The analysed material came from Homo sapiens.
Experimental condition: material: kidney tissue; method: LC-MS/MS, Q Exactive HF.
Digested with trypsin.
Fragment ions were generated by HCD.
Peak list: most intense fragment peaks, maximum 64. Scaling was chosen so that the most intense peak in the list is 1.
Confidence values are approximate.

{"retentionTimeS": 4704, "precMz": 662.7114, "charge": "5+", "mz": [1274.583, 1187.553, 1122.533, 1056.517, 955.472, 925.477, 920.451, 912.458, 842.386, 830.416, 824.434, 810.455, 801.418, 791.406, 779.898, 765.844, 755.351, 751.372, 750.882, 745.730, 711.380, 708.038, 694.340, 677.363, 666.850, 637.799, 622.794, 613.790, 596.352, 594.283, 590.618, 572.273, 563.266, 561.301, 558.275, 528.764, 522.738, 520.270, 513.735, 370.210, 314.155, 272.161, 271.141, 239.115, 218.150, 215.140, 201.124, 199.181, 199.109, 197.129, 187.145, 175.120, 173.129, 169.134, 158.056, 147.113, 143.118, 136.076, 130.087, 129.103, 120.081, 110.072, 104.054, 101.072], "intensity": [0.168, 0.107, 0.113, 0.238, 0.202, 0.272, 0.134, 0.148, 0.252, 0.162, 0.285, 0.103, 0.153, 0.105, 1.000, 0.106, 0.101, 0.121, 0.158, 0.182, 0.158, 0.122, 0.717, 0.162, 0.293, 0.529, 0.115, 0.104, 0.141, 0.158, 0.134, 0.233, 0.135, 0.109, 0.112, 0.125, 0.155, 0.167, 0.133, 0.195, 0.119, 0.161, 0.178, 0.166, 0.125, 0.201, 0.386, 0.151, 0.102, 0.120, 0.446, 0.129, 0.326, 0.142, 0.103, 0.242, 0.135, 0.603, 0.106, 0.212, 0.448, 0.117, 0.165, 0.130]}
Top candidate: [Carbamyl]-M[Oxidation]MVDKDGDVTVTNDGATILSMMDVDHQIAK - 0.50; or [Carbamyl]-MM[Oxidation]VDKDGDVTVTNDGATILSMMDVDHQIAK - 0.40
The doubt is over which residue is modified.
Organism: Homo sapiens | Measured neutral mass: 3308.521 Da
Interpreted peaks (best match):
y1 147.113
y2 218.150
y5 596.352
y6 711.380
y7 810.455
y8 925.477
y9 1056.517
y9^2 528.764
y10 1187.553
y10^2 594.283
y11 1274.583
y11^2 637.799
y12^2 694.340
y13^2 750.882
y1-H2O 129.103
y1-NH3 130.087
y2-NH3 201.124
imm. Q 101.072
imm. M 104.054
imm. H 110.072